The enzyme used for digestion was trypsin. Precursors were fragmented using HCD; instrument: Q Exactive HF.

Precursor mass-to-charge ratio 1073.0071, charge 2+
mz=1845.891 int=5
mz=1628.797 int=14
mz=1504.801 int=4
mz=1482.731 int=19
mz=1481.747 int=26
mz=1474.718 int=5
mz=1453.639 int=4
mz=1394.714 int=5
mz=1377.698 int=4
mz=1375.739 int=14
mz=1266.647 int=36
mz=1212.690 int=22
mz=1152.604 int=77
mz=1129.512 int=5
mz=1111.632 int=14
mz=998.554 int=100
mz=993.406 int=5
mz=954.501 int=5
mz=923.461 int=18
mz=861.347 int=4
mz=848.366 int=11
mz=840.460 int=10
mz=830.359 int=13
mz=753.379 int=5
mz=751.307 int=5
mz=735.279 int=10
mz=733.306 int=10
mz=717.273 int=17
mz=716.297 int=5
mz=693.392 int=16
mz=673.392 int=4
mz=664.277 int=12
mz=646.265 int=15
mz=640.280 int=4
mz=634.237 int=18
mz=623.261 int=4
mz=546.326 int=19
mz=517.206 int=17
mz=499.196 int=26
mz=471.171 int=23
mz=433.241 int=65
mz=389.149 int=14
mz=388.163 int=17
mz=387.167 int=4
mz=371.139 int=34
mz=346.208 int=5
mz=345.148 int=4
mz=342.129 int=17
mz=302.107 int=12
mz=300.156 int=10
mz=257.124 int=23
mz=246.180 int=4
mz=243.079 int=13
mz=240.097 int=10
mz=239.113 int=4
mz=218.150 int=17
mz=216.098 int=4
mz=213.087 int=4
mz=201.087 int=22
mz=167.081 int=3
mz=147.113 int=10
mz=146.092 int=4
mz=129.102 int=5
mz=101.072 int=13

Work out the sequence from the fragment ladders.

The neutral mass is 2144.000 Da for the 2+ precursor at m/z 1073.0071.

Beginning at water plus a proton (19.018), read the y ions from the C-terminus:
y1 147.113: +128.095 = K
y2 218.150: +71.037 = A
y3 346.208: +128.058 = Q
y4 433.241: +87.033 = S
y5 546.326: +113.085 = L/I
y6 693.392: +147.066 = F
y7 840.460: +147.068 = F
y8 954.501: +114.041 = N
y10 1152.604: +198.103 = a mass that would fit P + T
y11 1266.647: +114.043 = N
y12 1394.714: +128.067 = Q
y13 1481.747: +87.033 = S
y14 1628.797: +147.050 = F
Gap between the last y ion and the whole peptide (MH+): 516.21 = a gap, not read here

From a start of one proton (1.007), the b ions read from the N-terminal end:
b ion 389.149: +388.142 = a gap, not read here
b ion 517.206: +128.057 = Q
b ion 664.277: +147.071 = F
b ion 751.307: +87.030 = S
b ion 993.406: +242.099 = a mass that would fit N + Q

What the steps support is {388.142}QFSQN{198.103}NFFLSQAK; they leave the rest open. Read L as L or I.

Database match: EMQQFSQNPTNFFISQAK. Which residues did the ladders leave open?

388.142 Da is EMQ, whose residues add up to 388.142.
198.103 Da is PT, whose residues add up to 198.100.
Peptide mass: 2144.000 Da (calculated).

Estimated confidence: 99%
Marked peaks: 101.072 = imm Q, 129.102 = y1-H2O, 147.113 = y1, 216.098 = int. SQ, 218.150 = y2, 243.079 = b2-H2O, 257.124 = int. QQ, 346.208 = y3, 371.139 = b3-H2O, 388.163 = int. MQQ, 389.149 = b3, 433.241 = y4, 499.196 = b4-H2O, 517.206 = b4, 546.326 = y5, 646.265 = b5-H2O, 664.277 = b5, 693.392 = y6, 733.306 = b6-H2O, 751.307 = b6, 840.460 = y7, 861.347 = b7-H2O, 954.501 = y8, 993.406 = b8, 1152.604 = y10, 1266.647 = y11, 1377.698 = y12-NH3, 1394.714 = y12, 1481.747 = y13, 1628.797 = y14
Probably mixed in: AEVPDEEYTIPLDEANIVK/2 at m/z 1073.04, with 201.087 = b2, 246.180 = y2, 300.156 = b3, 673.392 = y6, 998.554 = y9, 1111.632 = y10, 1212.690 = y11, 1375.739 = y12